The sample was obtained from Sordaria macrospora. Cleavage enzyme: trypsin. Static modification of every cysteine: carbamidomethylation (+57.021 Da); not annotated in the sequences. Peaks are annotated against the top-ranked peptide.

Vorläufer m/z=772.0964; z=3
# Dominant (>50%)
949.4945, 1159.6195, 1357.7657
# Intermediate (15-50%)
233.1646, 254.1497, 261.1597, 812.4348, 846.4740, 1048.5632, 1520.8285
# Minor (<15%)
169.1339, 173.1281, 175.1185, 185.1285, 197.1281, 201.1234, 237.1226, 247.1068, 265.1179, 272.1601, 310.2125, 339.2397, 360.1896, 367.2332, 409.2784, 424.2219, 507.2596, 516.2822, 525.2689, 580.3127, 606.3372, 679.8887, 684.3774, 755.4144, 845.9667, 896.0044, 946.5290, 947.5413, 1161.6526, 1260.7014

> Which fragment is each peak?
169.13: int(PV-CO) | 173.13: int(TV-CO) | 175.12: y1 | 197.13: int(PV) | 201.12: int(TV) | 233.16: a2 | 237.12: int(YT-CO) | 247.11: int(YT-H2O) | 261.16: b2 | 265.12: int(YT) | 310.21: int(PVI) | 360.19: int(YPV) | 409.28: int(PVIV) | 424.22: b3 | 507.26: b4-H2O | 525.27: b4 | 684.38: y6 | 755.41: y7 | 812.43: y8 | 845.97: y16 2+ | 949.49: y9 | 1048.56: y10 | 1161.65: y11 | 1357.77: y13 | 1520.83: y14

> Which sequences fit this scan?
#1 FLYTVGLYPVIVHGAGPQLNR (very strong)